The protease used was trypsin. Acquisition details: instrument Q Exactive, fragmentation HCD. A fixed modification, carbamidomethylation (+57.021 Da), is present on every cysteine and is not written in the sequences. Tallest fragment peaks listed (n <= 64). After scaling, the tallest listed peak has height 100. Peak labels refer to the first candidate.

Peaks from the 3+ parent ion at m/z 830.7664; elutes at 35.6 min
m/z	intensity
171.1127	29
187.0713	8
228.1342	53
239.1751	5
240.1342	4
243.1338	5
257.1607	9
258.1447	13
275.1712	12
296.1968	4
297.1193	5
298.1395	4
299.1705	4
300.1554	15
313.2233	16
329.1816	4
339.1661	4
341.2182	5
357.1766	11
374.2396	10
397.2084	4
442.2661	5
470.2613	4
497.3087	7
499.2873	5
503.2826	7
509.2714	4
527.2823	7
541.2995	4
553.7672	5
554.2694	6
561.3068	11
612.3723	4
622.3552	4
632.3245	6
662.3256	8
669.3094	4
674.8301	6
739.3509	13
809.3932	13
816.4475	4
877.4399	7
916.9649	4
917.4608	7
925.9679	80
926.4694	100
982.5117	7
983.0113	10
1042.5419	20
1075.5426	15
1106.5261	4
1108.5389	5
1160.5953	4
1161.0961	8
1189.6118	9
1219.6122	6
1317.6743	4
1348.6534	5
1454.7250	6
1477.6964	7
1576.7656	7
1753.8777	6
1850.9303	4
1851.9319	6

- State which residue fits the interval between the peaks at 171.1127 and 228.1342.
  The gap equals 57.0215 and corresponds to glycine (G), which has a residue mass of 57.0215.

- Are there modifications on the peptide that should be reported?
  None to report.

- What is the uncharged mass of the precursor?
  2489.277 Da, found by subtracting 1.00728 from the m/z and multiplying the difference by 3.

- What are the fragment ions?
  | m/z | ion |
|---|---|
| 926.47 | y16++ isotope |
| 925.97 | y16++ |
| 228.13 | b3 |
| 171.11 | b2 |
| 1042.54 | y9 |
| 313.22 | a4 |
| 1075.54 | y19++ |
| 300.16 | internal-LGE |
| 258.14 | y2-NH3 |
| 275.17 | y2 |
| 357.18 | internal-EVQ |
| 983.01 | y17++ isotope |
| 374.24 | y3 |
| 1189.61 | y10 |
| 257.16 | y2-H2O |
| 187.07 | internal-GE |
| 662.33 | internal-PPTTHQ |
| 1161.10 | y21++ isotope |
| 503.28 | y4 |
| 917.46 | y16-NH3++ |
| 877.44 | y15++ |
| 982.51 | y17++ |
| 527.28 | b6 |
| 1851.93 | y16 isotope |
| 1753.88 | y15 |
| 1454.73 | y12 |
| 632.32 | y5 |
| 499.29 | a6 |
| 341.22 | b4 |
| 243.13 | internal-EL |
| 622.36 | b7-H2O |
| 298.14 | internal-PEA |
| 339.17 | internal-EVQ-H2O |
| 1317.67 | y11 |
| 397.21 | internal-GELP |
| 509.27 | b6-H2O |
| 1850.93 | y16 |
| 916.96 | y16-H2O++ |
| 669.31 | internal-PEALEE |
| 1160.60 | y21++ |
| 816.45 | y7 |

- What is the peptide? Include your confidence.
    AVGLGELPPTTHQFPEALEEVQK - 99%

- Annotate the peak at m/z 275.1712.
  What appears at m/z 275.1712 is y2, namely the last 2 residues (QK), charge 1+.

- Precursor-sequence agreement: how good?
  Against the calculated m/z of 830.7673, the error is -1.1 ppm.

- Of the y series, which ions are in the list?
  y2, y3, y4, y5, y7, y9, y10, y11, y12, y15, y16, y17, y19 and y21.

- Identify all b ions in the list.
  b2, b3, b4 and b6.